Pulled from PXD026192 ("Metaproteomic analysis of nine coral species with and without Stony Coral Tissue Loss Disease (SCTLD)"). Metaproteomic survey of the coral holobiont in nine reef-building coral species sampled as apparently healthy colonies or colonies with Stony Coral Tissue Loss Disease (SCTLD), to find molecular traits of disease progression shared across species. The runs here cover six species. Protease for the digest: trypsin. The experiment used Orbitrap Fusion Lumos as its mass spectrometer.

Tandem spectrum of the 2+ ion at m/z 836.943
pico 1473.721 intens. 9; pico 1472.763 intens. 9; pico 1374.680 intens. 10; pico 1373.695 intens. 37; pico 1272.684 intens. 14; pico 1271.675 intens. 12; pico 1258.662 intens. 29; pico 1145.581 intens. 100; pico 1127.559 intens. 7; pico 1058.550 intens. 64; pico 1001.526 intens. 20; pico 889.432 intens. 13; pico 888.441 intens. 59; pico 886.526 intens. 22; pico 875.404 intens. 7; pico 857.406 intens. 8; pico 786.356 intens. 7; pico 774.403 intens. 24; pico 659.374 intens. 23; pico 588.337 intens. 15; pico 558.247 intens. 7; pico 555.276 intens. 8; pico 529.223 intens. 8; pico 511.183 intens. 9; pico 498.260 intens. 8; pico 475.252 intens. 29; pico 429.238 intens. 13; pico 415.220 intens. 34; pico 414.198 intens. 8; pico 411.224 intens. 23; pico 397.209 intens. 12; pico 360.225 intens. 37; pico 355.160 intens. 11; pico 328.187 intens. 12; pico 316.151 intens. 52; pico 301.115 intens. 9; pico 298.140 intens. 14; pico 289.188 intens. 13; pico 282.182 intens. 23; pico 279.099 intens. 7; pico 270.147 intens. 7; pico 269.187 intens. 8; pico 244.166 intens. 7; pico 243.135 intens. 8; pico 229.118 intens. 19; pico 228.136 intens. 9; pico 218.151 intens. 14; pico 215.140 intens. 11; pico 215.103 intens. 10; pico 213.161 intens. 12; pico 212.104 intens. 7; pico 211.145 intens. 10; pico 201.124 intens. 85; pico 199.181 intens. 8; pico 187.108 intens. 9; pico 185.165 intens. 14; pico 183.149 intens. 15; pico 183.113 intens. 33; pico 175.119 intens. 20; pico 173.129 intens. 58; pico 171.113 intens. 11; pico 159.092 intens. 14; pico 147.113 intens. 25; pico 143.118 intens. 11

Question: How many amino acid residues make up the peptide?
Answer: It contains 17 residues.

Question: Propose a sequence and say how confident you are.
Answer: VTVDLSGINDALDAAAK
Certainty: very high

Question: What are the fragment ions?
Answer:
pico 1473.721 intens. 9 [none]; pico 1472.763 intens. 9 [y15]; pico 1374.680 intens. 10 [none]; pico 1373.695 intens. 37 [y14]; pico 1272.684 intens. 14 [none]; pico 1271.675 intens. 12 [none]; pico 1258.662 intens. 29 [y13]; pico 1145.581 intens. 100 [y12]; pico 1127.559 intens. 7 [none]; pico 1058.550 intens. 64 [y11]; pico 1001.526 intens. 20 [y10]; pico 889.432 intens. 13 [none]; pico 888.441 intens. 59 [y9]; pico 886.526 intens. 22 [none]; pico 875.404 intens. 7 [none]; pico 857.406 intens. 8 [none]; pico 786.356 intens. 7 [none]; pico 774.403 intens. 24 [y8]; pico 659.374 intens. 23 [y7]; pico 588.337 intens. 15 [y6]; pico 558.247 intens. 7 [none]; pico 555.276 intens. 8 [none]; pico 529.223 intens. 8 [none]; pico 511.183 intens. 9 [none]; pico 498.260 intens. 8 [none]; pico 475.252 intens. 29 [y5]; pico 429.238 intens. 13 [int(TVDL)]; pico 415.220 intens. 34 [b4]; pico 414.198 intens. 8 [int(INDA)]; pico 411.224 intens. 23 [none]; pico 397.209 intens. 12 [b4-H2O]; pico 360.225 intens. 37 [y4]; pico 355.160 intens. 11 [none]; pico 328.187 intens. 12 [int(VDL)]; pico 316.151 intens. 52 [int(TVD)]; pico 301.115 intens. 9 [int(NDA)]; pico 298.140 intens. 14 [int(TVD-H2O)]; pico 289.188 intens. 13 [y3]; pico 282.182 intens. 23 [b3-H2O]; pico 279.099 intens. 7 [none]; pico 270.147 intens. 7 [none]; pico 269.187 intens. 8 [none]; pico 244.166 intens. 7 [none]; pico 243.135 intens. 8 [none]; pico 229.118 intens. 19 [int(DL)]; pico 228.136 intens. 9 [int(IN)]; pico 218.151 intens. 14 [y2]; pico 215.140 intens. 11 [none]; pico 215.103 intens. 10 [int(VD)]; pico 213.161 intens. 12 [none]; pico 212.104 intens. 7 [none]; pico 211.145 intens. 10 [none]; pico 201.124 intens. 85 [b2]; pico 199.181 intens. 8 [none]; pico 187.108 intens. 9 [int(VD-CO)]; pico 185.165 intens. 14 [none]; pico 183.149 intens. 15 [none]; pico 183.113 intens. 33 [b2-H2O]; pico 175.119 intens. 20 [none]; pico 173.129 intens. 58 [a2]; pico 171.113 intens. 11 [int(GI)]; pico 159.092 intens. 14 [none]; pico 147.113 intens. 25 [y1]; pico 143.118 intens. 11 [int(GI-CO)]